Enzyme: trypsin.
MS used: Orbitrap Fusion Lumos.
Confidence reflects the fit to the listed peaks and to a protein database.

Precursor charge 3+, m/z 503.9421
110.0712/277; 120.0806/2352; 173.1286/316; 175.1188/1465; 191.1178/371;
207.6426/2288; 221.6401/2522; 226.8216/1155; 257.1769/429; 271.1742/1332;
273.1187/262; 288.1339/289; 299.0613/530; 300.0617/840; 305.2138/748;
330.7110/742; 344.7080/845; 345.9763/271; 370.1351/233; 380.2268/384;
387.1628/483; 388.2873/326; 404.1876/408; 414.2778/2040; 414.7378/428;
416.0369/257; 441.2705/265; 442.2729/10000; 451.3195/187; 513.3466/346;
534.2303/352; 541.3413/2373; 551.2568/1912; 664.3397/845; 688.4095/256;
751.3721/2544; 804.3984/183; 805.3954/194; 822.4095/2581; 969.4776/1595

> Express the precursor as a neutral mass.
1508.804 Da, i.e. (m/z − 1.00728) × 3.

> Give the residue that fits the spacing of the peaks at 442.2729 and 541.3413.
The gap equals 99.0684 and corresponds to valine (V), which has a residue mass of 99.0684.

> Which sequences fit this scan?
#1 (+304.21)-HVFASLFNDR (prob. 0.99)

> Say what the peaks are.
imm. H 110.0712 | imm. F 120.0806 | y1 175.1188 | b1++ 221.6401 | b2++ 271.1742 | y2-NH3 273.1187 | tag ion 305.2138 | b3++ 344.7080 | b4++ 380.2268 | y3-NH3 387.1628 | y3 404.1876 | a1 414.2778 | b5-H2O++ 414.7378 | b1 442.2729 | a2 513.3466 | y4-NH3 534.2303 | b2 541.3413 | y4 551.2568 | y5 664.3397 | b3 688.4095 | y6 751.3721 | y7-H2O 804.3984 | y7 822.4095 | y8 969.4776

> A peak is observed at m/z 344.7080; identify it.
The peak at m/z 344.7080 is the ion b3++, which here means the first 3 residues (HVF), charge 2+.

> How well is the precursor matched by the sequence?
The calculated value is m/z 503.9426, and the resulting error is -1.0 ppm.

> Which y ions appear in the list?
y1, y3, y4, y5, y6, y7 and y8.

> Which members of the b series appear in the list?
b1, b2, b3 and b4.